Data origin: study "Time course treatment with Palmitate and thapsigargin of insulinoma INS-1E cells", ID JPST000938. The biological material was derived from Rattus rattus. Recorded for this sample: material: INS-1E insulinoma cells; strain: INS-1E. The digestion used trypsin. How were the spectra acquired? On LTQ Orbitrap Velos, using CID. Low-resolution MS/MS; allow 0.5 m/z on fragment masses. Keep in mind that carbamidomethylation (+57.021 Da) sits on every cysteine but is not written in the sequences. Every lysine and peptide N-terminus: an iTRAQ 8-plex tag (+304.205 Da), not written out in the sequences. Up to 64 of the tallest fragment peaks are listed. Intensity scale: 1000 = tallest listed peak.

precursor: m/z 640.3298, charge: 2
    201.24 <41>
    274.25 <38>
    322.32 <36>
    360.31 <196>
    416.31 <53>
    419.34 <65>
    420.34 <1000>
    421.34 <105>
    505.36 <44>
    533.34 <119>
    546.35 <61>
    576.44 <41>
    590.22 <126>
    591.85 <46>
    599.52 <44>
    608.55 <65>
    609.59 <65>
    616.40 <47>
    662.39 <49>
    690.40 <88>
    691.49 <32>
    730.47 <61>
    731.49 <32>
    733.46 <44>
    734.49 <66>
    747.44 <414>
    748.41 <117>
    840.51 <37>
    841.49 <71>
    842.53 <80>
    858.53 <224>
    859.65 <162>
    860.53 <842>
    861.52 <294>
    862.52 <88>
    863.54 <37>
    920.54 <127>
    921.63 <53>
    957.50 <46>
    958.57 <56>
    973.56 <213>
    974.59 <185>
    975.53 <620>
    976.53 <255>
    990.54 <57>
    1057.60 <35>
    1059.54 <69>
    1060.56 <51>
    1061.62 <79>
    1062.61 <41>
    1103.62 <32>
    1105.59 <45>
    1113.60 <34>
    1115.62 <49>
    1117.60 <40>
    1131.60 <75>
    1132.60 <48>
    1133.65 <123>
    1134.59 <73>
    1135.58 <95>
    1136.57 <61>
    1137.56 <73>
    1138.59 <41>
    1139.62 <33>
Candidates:
- DLGGSGEGGAR 0.99
Error: -1.6 ppm; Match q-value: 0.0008; Protein match: NLR family member X1 (Nlrx1, Q5FVQ8); Protein positions: 883-893; Observed mass: 1278.645 Da; Residues the ladder does not order: G4-S5, G6-E7, G8-A10
Fragment matches:
360.31 y4+
546.35 y6+
690.40 y8+
747.44 y9+
860.53 y10+
420.34 b1+
533.34 b2+
734.49 b5+
920.54 b7+
1105.59 b10+
616.40 y7-NH3+
730.47 y9-NH3+
842.53 y10-H2O+
505.36 a2+
421.34 b1+ 13C
691.49 y8+ 13C
731.49 y9-NH3+ 13C
748.41 y9+ 13C
861.52 y10+ 13C
921.63 b7+ 13C